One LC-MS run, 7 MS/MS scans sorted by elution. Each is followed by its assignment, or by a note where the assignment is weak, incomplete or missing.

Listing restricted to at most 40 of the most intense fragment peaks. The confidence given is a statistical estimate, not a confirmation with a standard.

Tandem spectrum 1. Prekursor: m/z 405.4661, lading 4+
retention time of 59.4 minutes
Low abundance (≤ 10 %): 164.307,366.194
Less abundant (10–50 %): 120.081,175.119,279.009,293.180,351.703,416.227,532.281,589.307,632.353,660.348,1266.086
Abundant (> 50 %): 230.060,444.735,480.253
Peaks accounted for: {"y1": 175.119, "y7^2": 351.703, "y8^2": 416.227, "y9^2": 444.735, "y10^2": 480.253, "b4": 532.281, "b5": 589.307, "b6": 660.348, "b7^2": 366.194, "a6": 632.353, "imm. F": 120.081}
Peptide call: LRFDGAAGEAGRGSVR
Estimated confidence: strong
Explained intensity: 76%

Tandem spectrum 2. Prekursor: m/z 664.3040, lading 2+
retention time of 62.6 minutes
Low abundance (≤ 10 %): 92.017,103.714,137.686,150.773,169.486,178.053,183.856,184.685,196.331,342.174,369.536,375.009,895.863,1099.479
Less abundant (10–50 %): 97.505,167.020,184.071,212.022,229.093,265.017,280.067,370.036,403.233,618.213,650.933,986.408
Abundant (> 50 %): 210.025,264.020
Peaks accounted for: {"y3": 403.233, "y8": 986.408, "b2": 229.093, "b3": 342.174}
Peptide call: NNISYM(+15.99)ADVER
Estimated confidence: strong
Explained intensity: 14%

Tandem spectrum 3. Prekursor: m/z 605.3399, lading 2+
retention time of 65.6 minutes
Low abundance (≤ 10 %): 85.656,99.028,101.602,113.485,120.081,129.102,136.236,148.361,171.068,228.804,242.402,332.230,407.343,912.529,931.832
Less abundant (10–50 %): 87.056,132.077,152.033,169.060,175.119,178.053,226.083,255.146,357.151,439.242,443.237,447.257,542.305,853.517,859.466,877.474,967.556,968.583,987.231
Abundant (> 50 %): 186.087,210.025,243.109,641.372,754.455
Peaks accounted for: {"y1": 175.119, "y4": 443.237, "y5": 542.305, "y6": 641.372, "y7": 754.455, "y8": 853.517, "y9": 967.556, "b2": 243.109, "b3": 357.151, "y2-NH3": 255.146, "b2-NH3": 226.083, "a1": 87.056}
Peptide call: NQNVLVVGNPR
Estimated confidence: very strong
Explained intensity: 48%

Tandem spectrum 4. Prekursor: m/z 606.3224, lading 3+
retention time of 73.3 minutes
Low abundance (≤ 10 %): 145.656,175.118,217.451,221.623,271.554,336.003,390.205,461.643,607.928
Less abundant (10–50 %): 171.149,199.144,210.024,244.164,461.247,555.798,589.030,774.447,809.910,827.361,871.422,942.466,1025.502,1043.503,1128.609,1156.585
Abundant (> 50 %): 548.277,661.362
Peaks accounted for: {"y1": 175.118, "y3": 390.205, "y4": 461.247, "y5": 548.277, "y6": 661.362, "y7": 774.447, "y16^2": 809.910, "b2": 199.144, "b9": 871.422, "b10": 942.466, "b11": 1043.503, "b12": 1156.585, "b11-H2O": 1025.502, "a2": 171.149}
Peptide call: VVGDRGTADATILSANTR
Estimated confidence: very strong
Explained intensity: 76%

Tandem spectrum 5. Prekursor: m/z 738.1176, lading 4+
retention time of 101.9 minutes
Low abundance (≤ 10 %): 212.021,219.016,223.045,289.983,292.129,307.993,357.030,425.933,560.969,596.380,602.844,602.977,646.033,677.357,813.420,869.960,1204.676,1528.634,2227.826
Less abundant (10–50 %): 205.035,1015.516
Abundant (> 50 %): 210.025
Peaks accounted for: {"y5": 596.380, "y11": 1204.676, "y11^2": 602.844, "y17^2": 1015.516, "y17^3": 677.357, "b2": 292.129}
Peptide call: YQSVANAWPNYWQHPSTSHVVPKPR
Estimated confidence: weak

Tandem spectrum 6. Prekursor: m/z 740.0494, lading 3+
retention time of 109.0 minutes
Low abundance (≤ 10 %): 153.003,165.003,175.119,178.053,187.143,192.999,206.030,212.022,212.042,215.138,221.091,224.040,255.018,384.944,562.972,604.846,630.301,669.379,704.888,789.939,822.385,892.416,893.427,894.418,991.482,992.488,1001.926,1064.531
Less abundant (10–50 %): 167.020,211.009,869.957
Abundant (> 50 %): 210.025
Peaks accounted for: {"y1": 175.119, "y10^2": 604.846, "y11^2": 669.379, "y12^2": 704.888, "y14^2": 789.939, "y15^2": 869.957, "b2": 221.091}
Peptide call: YGMKC(+57.02)GLAESPLVPRPWTR
Estimated confidence: strong
Explained intensity: 17%

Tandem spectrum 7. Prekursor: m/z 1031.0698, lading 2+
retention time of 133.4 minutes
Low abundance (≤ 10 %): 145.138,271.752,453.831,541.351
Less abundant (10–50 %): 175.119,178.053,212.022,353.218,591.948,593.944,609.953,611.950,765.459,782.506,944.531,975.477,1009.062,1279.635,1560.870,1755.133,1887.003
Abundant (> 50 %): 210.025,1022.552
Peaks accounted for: {"y1": 175.119, "y4": 541.351, "y6": 782.506, "b3": 353.218, "b11": 1279.635, "b16": 1887.003, "y6-NH3": 765.459, "y13-NH3": 1560.870, "parent-NH3^2": 1022.552}
Peptide call: (-17.03)-QKLMYFTLGVDQLPLRR
Estimated confidence: strong
Explained intensity: 42%

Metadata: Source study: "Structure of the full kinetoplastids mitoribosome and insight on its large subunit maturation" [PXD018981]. The study covers Leishmania tarentolae and Trypanosoma cruzi cruzi. The digest was prepared with trypsin. Spectra were acquired on Q Exactive.